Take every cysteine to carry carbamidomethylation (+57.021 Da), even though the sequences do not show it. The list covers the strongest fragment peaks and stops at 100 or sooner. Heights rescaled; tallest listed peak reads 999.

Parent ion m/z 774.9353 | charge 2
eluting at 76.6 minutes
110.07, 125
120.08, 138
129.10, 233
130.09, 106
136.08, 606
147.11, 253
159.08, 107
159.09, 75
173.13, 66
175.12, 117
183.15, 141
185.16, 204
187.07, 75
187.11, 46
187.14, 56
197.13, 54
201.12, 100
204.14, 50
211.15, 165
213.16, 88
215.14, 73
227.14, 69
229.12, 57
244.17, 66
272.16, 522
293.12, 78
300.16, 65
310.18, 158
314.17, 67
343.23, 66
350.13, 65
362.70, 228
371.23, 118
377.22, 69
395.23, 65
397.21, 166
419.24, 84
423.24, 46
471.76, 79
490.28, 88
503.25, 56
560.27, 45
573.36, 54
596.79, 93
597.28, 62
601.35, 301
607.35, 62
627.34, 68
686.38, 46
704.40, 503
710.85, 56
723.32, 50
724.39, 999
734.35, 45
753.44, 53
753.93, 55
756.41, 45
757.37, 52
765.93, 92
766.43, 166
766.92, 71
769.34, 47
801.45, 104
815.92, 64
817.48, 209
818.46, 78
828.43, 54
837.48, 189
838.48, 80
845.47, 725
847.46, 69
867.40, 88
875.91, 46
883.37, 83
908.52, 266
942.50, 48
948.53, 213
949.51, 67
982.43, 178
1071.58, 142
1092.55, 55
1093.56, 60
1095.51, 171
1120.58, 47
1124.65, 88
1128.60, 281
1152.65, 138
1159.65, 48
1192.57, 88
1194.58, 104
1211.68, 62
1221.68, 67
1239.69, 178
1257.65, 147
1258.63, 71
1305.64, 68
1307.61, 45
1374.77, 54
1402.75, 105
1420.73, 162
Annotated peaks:
147.11,y1+ +K
310.18,y2+ +Y
397.21,y3+ +S
607.35,y5+ +PL
704.40,y6+ +P
948.53,y8+ +PF
601.35,b5+
845.47,b7+ +PF
423.24,b7++
471.76,b8++ +P
1152.65,b10+ +PL
1239.69,b11+ +S
1402.75,b12+ +Y
129.10,y1-H2O+
130.09,y1-NH3+
686.38,y6-H2O+
828.43,b7-NH3+
1221.68,b11-H2O+
765.93,parent-H2O++
395.23,SPIP internal
120.08,imm F
136.08,imm Y
766.43,parent-H2O++ iso1
What it could be:
  RFSPIPFPPLSYK (very strong, 99%)
PTMs: none | Precursor error: +3.9 ppm | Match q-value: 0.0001 | Protein's organism: Mus musculus | Residues whose order the peaks leave open: R1-I5, P6-F7, P9-L10

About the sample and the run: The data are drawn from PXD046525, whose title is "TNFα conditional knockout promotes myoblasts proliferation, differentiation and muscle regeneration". Taxonomy: Mus musculus. Experimental condition: material: primary myoblasts; genotype: floxed control (Tnf flox); time: 2 days differentiation; extract: nuclear protein fraction. Digestion enzyme: trypsin. Peptides were fragmented with HCD and the spectra were recorded on Orbitrap Exploris 480.